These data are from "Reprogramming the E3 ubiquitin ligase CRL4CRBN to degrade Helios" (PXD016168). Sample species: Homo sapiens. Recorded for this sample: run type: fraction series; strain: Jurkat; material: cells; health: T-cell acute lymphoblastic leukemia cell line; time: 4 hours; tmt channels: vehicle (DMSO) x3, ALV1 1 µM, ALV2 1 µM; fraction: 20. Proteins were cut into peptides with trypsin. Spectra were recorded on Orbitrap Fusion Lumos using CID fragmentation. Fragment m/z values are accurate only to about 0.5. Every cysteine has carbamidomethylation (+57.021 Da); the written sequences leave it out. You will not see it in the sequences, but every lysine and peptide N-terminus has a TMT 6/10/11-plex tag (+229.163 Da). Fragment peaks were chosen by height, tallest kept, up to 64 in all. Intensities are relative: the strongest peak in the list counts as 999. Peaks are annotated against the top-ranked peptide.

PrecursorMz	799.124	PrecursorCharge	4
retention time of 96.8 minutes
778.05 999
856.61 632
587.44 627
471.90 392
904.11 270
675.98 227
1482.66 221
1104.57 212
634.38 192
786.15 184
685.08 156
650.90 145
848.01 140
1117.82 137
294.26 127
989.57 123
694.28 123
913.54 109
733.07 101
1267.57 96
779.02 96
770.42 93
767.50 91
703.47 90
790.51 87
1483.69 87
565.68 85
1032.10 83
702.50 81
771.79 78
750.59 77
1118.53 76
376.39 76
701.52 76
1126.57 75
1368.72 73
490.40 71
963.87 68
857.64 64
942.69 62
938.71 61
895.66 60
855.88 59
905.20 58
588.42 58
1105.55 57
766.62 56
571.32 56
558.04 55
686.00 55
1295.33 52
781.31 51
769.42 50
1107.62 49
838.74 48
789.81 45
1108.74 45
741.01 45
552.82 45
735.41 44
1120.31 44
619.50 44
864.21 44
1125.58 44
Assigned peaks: y1 +K (376.39), y2 +N (490.40), y3 +P (587.44), y4 +N (701.52), y7 +PGS (942.69), y7^2 (471.90), y9^2 +GD (558.04), y12^2 +SGQ (694.28), y13^2 +L (750.59), y15^2 +PN[Deamidated] (856.61), y16^2 +N (913.54), b4 (702.50), b6 +TW (989.57), b7 +D (1104.57), b8 +Y (1267.57), b8^2 (634.38), b10 +TN (1482.66), b11^2 +P (790.51), b18^2 (1126.57), y5-H2O (770.42), b13-H2O^2 (895.66), b18-H2O^2 (1117.82), y3^2 or b3^2 (294.26), y12-H2O^2 or b9^2 (685.08), y3 isotope (588.42), b7 isotope (1105.55), b10 isotope (1483.69)
Ranking:
* NDQDTWDYTNPN[Deamidated]LSGQGDPGSNPNK (uncertain)
* NDQDTWDYTNPNLSGQ[Deamidated]GDPGSNPNK (outside chance)
* NDQDTWDYTN[Deamidated]PNLSGQGDPGSNPNK (outside chance)
Taxon: Homo sapiens